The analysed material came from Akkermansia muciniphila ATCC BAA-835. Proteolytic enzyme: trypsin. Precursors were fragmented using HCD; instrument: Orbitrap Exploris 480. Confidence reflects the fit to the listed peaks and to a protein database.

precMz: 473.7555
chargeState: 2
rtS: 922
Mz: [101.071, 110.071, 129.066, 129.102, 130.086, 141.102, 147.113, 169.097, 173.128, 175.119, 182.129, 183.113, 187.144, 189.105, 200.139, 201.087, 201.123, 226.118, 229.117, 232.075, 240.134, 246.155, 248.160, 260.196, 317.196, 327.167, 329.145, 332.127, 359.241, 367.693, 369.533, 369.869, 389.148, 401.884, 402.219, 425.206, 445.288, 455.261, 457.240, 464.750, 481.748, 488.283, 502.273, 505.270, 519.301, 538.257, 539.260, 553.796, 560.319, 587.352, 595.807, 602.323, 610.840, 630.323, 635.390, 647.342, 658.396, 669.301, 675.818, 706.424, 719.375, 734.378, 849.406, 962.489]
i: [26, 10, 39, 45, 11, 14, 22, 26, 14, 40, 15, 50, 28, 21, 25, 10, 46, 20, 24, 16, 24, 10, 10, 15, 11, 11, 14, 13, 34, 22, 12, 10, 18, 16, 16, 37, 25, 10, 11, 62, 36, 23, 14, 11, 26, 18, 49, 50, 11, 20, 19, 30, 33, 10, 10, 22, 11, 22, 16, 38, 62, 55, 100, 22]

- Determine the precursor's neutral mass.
  That works out to 945.496 Da: (m/z − 1.00728) × 2.

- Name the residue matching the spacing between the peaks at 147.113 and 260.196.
  Delta = 113.083; match: leucine or isoleucine (L/I) (residue mass 113.084).

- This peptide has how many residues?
  Residue count: 8.

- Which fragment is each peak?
  101.071: a1 | 129.102: y1-H2O | 130.086: y1-NH3 | 147.113: y1 | 200.139: a2 | 260.196: y2 | 464.750: parent-H2O²⁺ | 502.273: y4-NH3 | 519.301: y4 | 538.257: b5-H2O | 630.323: y5-H2O | 669.301: b6-H2O | 719.375: y6

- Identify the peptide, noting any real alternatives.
  1) QVAEQMLK [98%]
Likely co-fragmented peptide: AGCLDIDSSDKAAR (3+, m/z 474.56): 129.066: b2 | 175.119: y1 | 232.075: b3 | 246.155: y2 | 445.288: y4 | 734.378: y7 | 849.406: y8 | 962.489: y9